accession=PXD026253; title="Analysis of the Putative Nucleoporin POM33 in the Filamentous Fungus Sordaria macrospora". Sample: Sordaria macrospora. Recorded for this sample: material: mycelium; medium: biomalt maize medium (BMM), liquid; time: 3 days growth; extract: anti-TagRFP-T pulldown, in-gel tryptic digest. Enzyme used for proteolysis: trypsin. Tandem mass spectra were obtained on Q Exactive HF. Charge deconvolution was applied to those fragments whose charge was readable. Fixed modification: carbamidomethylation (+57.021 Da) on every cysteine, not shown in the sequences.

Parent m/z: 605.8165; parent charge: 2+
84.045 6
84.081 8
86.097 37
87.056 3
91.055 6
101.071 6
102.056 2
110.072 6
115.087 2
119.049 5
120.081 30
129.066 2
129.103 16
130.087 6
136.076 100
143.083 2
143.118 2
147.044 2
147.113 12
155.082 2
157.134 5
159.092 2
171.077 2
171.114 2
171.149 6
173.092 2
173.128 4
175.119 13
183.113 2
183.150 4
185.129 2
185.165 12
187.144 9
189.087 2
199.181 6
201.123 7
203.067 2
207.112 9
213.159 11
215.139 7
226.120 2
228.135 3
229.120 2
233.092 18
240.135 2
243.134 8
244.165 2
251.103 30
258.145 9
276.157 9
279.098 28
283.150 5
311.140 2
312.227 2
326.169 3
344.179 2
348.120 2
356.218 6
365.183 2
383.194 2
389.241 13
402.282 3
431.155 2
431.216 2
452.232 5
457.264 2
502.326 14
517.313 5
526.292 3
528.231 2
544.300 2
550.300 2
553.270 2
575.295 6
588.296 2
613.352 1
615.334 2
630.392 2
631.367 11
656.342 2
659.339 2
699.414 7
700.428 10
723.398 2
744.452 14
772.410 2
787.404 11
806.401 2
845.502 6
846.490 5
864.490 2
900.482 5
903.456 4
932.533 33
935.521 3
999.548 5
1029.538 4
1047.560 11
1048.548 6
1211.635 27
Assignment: YDSTLELLEK
Chance of being right: 0.99
Modifications: none | Species: Sordaria macrospora | Measured neutral mass: 1209.618 Da | Stretches of unproven order: none
Annotation: y1 at 147.113 | y2 at 276.157 | y3 at 389.241 | y4 at 502.326 | y5 at 631.367 | y6 at 744.452 | y7 at 845.502 | y8 at 932.533 | y9 at 1047.560 | b2 at 279.098 | y1-H2O at 129.103 | y1-NH3 at 130.087 | y2-H2O at 258.145 | y5-H2O at 613.352 | b3-H2O at 348.120 | a2 at 251.103 | internal-ST-H2O at 171.077 | internal-TL-CO at 187.144 | internal-ST at 189.087 | internal-DS at 203.067 | internal-TL at 215.139 | internal-LE at 243.134 | internal-LEL at 356.218 | internal-STLE at 431.216 | internal-TLEL at 457.264 | imm. E-H2O at 84.045 | imm. K-NH3 at 84.081 | imm. L/I at 86.097 | imm. E at 102.056 | imm. Y at 136.076